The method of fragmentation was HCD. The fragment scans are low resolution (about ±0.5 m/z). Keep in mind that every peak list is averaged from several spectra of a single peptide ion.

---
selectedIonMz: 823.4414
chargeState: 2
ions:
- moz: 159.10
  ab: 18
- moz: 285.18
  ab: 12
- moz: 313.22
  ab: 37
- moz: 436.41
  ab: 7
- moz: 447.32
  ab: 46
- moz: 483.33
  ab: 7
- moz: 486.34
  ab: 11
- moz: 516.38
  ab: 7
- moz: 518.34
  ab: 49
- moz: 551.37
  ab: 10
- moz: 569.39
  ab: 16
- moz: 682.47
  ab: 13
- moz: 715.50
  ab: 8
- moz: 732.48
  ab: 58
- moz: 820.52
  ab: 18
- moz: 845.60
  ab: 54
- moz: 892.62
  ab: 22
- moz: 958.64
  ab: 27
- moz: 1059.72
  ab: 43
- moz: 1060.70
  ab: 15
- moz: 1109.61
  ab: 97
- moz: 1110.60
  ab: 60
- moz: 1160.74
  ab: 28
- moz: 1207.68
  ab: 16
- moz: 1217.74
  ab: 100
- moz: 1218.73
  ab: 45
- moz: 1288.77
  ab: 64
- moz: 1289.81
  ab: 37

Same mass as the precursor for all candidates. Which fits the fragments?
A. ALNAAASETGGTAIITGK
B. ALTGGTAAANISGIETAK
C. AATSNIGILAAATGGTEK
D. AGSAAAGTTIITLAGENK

Chosen: D (AGSAAAGTTIITLAGENK). How many b and y ions match? 0 for A, 0 for B, 1 for C and 11 for D.

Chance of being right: 99%
What each peak is:
m/z 447.32: y4
m/z 486.34: b7
m/z 518.34: y5
m/z 569.39: b8-H2O
m/z 715.50: y7-NH3
m/z 732.48: y7
m/z 845.60: y8
m/z 958.64: y9
m/z 1059.72: y10
m/z 1060.70: y10 isotope
m/z 1160.74: y11
m/z 1217.74: y12
m/z 1218.73: y12 isotope
m/z 1288.77: y13
m/z 1289.81: y13 isotope